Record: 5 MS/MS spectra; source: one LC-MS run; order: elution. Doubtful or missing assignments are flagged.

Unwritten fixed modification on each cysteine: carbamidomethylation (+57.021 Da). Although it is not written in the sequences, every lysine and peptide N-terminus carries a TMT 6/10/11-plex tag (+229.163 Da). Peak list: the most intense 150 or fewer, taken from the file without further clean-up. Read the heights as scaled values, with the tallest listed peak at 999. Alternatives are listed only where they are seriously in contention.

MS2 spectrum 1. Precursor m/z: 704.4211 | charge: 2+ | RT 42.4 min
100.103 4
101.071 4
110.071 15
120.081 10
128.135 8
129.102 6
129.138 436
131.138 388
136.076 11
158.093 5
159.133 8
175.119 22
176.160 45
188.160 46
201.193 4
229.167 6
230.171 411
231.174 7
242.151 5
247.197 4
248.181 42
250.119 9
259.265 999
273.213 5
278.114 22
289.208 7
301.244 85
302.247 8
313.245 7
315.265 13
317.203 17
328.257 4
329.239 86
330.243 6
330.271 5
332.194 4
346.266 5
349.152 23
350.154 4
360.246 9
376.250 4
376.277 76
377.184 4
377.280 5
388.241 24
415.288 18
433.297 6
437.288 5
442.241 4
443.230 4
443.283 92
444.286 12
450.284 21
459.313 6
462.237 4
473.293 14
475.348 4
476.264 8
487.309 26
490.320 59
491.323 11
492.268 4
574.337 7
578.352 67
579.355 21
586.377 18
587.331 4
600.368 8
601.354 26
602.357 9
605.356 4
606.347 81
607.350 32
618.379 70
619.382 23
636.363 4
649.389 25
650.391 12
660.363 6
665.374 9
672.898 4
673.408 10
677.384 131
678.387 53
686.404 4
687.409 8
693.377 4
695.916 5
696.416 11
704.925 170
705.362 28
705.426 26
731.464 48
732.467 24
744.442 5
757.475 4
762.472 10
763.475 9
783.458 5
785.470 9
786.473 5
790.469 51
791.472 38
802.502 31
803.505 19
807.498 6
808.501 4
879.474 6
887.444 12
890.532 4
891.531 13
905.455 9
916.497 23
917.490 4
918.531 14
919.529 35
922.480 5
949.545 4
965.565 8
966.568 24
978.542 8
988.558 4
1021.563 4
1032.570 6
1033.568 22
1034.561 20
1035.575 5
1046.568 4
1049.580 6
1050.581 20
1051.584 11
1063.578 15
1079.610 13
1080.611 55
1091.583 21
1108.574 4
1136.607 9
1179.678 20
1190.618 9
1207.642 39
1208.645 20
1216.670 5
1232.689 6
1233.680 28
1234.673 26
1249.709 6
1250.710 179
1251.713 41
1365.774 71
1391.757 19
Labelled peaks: 376.277 y1; 490.320 y2; 618.379 y3; 731.464 y4; 1079.610 y7; 329.239 b1; 677.384 b4; 790.469 b5; 918.531 b6; 1032.570 b7; 473.293 y2-NH3; 600.368 y3-H2O; 601.354 y3-NH3; 660.363 b4-NH3; 301.244 a1; 649.389 a4; 762.472 a5; 890.532 a6; 695.916 parent-NH3^2; 349.152 YAN internal; 462.237 YANL internal; 101.071 immonium Q; 136.076 immonium Y; 230.171 cleaved tag; 128.135 reporter; 129.138 reporter; 131.138 reporter; 231.174 cleaved tag iso1; 302.247 a1 iso1; 330.243 b1 iso1; 350.154 YAN internal iso1; 377.280 y1 iso1; 491.323 y2 iso1; 602.357 y3-NH3 iso1; 619.382 y3 iso1; 650.391 a4 iso1; 678.387 b4 iso1; 732.467 y4 iso1; 763.475 a5 iso1; 791.472 b5 iso1
First choice: VYANLQNK 50%; else VYALNQNK 5%; else something else 45%
The order of two neighbouring residues is in doubt.

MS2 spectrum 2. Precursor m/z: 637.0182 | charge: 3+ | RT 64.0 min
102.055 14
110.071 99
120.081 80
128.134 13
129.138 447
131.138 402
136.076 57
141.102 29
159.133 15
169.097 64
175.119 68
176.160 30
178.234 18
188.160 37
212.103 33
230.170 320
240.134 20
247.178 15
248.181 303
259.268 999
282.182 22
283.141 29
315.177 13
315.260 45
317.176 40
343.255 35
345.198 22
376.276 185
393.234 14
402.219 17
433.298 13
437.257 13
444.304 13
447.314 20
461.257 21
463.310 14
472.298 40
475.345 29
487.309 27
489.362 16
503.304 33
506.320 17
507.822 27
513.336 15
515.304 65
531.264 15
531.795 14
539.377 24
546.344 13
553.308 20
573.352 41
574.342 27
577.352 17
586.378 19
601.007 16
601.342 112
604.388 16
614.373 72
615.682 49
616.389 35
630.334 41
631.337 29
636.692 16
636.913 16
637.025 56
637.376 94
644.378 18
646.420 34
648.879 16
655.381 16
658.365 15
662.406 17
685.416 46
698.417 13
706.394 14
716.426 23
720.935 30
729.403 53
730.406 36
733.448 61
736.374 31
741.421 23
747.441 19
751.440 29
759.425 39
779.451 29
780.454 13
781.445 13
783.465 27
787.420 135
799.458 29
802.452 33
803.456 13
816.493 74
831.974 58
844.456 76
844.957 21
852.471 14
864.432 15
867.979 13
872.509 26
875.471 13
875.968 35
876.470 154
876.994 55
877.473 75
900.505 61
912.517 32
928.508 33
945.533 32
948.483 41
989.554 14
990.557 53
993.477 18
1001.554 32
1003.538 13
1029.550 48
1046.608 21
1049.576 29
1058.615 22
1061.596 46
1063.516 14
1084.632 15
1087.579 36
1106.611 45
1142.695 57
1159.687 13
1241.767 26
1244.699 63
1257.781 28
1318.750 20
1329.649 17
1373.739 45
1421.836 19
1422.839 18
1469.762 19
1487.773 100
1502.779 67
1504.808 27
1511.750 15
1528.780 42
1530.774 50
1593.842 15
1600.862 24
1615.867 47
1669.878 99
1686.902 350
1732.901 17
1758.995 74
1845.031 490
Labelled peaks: 376.276 y1; 646.420 y3; 733.448 y4; 343.255 b1; 472.298 b2; 601.342 b3; 787.420 b4; 900.505 b5; 1029.550 b6; 716.426 y4-NH3; 816.493 y5-CH4SO; 945.533 y6-CH4SO; 1058.615 y7-CH4SO; 1244.699 y8-CH4SO; 1373.739 y9-CH4SO; 1502.779 y10-CH4SO; 1469.762 b10-CH4SO; 315.260 a1; 444.304 a2; 759.425 a4; 872.509 a5; 1001.554 a6; 615.682 parent-CH4SO^3; 102.055 immonium E; 230.170 cleaved tag; 128.134 reporter; 129.138 reporter; 131.138 reporter
First choice: LEEWIEM[Oxidation]SNRK 90%
Bonds covered: 9 of 10; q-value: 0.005

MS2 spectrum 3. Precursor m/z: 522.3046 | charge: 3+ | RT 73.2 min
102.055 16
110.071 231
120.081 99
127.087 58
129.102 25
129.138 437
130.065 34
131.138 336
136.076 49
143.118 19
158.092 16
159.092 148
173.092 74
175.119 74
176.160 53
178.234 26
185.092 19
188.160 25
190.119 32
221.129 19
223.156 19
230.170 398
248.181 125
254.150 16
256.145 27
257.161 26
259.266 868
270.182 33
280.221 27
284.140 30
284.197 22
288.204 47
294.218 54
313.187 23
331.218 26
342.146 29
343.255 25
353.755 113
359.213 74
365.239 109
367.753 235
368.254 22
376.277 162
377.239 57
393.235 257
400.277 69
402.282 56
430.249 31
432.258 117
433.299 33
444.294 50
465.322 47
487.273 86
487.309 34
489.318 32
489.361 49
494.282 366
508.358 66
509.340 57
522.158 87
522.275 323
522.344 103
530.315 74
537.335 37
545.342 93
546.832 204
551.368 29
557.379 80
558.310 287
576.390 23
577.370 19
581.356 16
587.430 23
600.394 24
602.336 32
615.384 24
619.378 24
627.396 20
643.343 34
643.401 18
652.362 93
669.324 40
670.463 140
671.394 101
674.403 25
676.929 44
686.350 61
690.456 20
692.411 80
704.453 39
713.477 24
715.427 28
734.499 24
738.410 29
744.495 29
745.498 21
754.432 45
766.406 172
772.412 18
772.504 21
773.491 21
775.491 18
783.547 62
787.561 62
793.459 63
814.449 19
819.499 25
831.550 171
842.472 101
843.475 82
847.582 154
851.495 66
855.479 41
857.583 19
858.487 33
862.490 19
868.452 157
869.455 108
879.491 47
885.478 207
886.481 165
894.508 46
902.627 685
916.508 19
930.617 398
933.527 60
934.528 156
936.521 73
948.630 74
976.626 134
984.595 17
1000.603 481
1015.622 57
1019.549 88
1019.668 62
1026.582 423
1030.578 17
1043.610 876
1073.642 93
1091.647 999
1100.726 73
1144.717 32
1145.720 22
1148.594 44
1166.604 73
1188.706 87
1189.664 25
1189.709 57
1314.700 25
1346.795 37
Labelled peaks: 175.119 y1; 432.258 y4; 545.342 y5; 692.411 y6; 793.459 y7; 894.508 y8; 359.213 b1; 430.249 b2; 487.273 b3; 558.310 b4; 671.394 b5; 158.092 y1-NH3; 257.161 y2-NH3; 674.403 y6-H2O; 1189.664 y12-NH3; 754.432 b6-H2O; 855.479 b7-H2O; 331.218 a1; 530.315 a4; 643.401 a5; 102.055 immonium E; 120.081 immonium F; 230.170 cleaved tag; 129.138 reporter; 131.138 reporter
First choice: EAGAITTFIGTVR 90%
Bonds covered: 10 of 12; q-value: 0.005

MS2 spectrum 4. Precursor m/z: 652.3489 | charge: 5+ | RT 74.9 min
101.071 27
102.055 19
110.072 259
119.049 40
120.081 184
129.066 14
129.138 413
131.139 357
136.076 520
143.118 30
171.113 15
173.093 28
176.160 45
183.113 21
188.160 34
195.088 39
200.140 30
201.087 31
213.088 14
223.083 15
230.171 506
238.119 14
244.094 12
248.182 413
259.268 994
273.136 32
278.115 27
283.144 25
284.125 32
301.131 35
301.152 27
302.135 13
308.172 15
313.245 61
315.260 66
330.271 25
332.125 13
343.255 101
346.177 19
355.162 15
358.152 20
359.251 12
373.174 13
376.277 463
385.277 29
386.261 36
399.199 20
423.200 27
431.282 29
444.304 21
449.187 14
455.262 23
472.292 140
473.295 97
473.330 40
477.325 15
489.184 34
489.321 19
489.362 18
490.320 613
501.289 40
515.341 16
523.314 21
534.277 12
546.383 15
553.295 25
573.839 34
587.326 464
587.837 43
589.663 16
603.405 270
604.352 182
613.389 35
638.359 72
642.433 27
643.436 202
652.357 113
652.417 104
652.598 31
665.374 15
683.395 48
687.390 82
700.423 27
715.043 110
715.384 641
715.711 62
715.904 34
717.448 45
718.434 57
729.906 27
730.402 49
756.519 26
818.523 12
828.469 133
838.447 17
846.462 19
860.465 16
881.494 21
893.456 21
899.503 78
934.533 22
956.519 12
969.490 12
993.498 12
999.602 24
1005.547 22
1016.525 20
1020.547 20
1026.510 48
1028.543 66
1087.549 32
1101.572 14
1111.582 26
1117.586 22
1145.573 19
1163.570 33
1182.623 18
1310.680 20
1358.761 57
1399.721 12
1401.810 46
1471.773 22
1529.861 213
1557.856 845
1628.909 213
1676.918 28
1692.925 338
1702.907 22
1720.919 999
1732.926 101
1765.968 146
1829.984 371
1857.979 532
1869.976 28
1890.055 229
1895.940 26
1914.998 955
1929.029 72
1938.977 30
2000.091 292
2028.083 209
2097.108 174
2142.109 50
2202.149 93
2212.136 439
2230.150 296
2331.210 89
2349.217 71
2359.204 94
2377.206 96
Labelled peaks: none
First choice: unidentified

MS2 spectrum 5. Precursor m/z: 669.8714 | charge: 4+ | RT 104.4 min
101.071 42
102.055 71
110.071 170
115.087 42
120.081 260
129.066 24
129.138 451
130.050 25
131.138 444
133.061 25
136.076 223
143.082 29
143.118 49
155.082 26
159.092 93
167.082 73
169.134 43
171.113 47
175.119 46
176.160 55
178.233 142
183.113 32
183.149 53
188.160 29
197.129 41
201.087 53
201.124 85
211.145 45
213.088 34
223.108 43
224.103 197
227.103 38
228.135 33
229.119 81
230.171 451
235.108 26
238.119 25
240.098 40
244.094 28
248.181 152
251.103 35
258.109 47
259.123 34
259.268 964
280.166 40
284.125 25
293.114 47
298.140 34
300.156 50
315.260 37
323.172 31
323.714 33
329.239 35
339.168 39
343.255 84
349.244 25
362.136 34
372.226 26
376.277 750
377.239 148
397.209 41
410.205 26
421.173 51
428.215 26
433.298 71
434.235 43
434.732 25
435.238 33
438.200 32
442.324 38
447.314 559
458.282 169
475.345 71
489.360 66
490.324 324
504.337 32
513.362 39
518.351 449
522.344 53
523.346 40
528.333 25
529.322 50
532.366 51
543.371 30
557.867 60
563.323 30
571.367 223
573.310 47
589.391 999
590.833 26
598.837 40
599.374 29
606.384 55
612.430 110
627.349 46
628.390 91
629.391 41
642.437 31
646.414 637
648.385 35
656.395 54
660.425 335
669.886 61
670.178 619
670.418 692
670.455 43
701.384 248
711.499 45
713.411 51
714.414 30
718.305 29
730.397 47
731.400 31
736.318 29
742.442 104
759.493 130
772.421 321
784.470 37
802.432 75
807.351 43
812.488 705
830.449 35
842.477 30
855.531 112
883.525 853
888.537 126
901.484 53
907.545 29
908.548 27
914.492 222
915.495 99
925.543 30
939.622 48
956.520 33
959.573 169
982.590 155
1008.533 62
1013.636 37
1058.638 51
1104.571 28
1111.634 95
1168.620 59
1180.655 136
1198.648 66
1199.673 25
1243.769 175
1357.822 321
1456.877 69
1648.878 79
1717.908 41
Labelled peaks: none
First choice: no reliable match

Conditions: The sample was prepared from Bacillus subtilis PY79. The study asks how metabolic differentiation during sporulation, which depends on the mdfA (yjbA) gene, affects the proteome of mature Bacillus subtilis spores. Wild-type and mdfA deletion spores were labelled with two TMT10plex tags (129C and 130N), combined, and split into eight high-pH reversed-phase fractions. Experimental condition: strain: PY79; material: mature spores; extract: high pH reversed-phase peptide fraction; fraction: 5. Enzyme: trypsin. For these measurements the instrument was Orbitrap Fusion.